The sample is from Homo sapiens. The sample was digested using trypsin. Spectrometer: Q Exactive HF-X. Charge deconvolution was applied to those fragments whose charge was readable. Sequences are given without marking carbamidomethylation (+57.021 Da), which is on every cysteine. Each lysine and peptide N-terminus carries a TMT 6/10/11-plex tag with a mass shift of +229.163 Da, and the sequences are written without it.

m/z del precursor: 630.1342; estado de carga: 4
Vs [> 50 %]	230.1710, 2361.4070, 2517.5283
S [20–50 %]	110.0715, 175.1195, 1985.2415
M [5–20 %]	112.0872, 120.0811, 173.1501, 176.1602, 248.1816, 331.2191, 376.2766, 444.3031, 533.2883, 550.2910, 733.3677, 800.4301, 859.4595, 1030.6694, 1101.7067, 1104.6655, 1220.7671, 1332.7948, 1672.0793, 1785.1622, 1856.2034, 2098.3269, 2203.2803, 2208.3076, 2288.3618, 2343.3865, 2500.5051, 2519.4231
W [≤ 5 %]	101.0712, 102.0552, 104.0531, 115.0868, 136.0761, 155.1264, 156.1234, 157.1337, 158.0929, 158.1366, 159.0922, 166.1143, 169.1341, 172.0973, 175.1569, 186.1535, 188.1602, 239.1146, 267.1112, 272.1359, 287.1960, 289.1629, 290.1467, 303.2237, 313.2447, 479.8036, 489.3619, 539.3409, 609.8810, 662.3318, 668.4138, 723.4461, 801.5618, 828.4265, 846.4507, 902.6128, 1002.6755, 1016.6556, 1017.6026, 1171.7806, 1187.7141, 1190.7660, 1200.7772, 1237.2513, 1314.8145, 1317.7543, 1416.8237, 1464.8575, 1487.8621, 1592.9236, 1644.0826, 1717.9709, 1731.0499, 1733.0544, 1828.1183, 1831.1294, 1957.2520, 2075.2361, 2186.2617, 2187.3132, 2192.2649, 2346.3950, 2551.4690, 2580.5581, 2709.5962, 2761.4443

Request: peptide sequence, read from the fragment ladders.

The precursor ion (m/z 630.1342, charge 4+) has a neutral mass of 2516.508 Da.

y ions: C-terminus first, starting mass water plus a proton (19.018):
y1 175.1195: +156.1017 = R
y2 289.1629: +114.0434 = N
y4 533.2883: +244.1254 = a gap that could be F + P, or L/I + M
y5 662.3318: +129.0435 = E
y6 733.3677: +71.0359 = A
y7 846.4507: +113.0830 = L/I
y9 1317.7543: +471.3036 = a gap that could be K(+229.16) + N
y10 1416.8237: +99.0694 = V
y11 1487.8621: +71.0384 = A
y ion 2187.3132: +699.4511 = a stretch that the mass alone does not identify
Gap from the last y ion to MH+: 330.20 = T with the terminal +229.16

b series, read from the N-terminus, starting from a proton (1.007):
b1 331.2191: +330.2118 = T with the terminal +229.16
b2 444.3031: +113.0840 = L/I
b3 801.5618: +357.2587 = K(+229.16)
b4 902.6128: +101.0510 = T
b5 1030.6694: +128.0566 = Q
b6 1101.7067: +71.0373 = A
b7 1200.7772: +99.0705 = V
b8 1314.8145: +114.0373 = N
b9 1672.0793: +357.2648 = K(+229.16)
b10 1785.1622: +113.0829 = L/I
b11 1856.2034: +71.0412 = A
b12 1985.2415: +129.0381 = E
b13 2098.3269: +113.0854 = L/I
From the last b ion to the whole peptide (MH+, less water): 401.18 = a stretch that the mass alone does not identify

The complement of y 289.1629 lies 131.03 from b 2098.3269: M

Matched peptide: TLKTQAVNKLAEIMNR. Calculated mass: 2516.508 Da. Telling L from I takes more than these masses.

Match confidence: high
Assignments: 175.1195 y1, 289.1629 y2, 533.2883 y4, 662.3318 y5, 733.3677 y6, 846.4507 y7, 1317.7543 y9, 1416.8237 y10, 1487.8621 y11, 2187.3132 y15, 331.2191 b1, 444.3031 b2, 801.5618 b3, 902.6128 b4, 1030.6694 b5, 1101.7067 b6, 1200.7772 b7, 1314.8145 b8, 1672.0793 b9, 1785.1622 b10, 1856.2034 b11, 1985.2415 b12, 2098.3269 b13, 158.0929 y1-NH3, 272.1359 y2-NH3, 303.2237 a1, 1002.6755 a5, 1644.0826 a9, 1957.2520 a12, 2517.5283 parent, 101.0712 imm Q, 102.0552 imm E, 104.0531 imm M, 112.0872 imm R-NH3, 230.1710 cleaved tag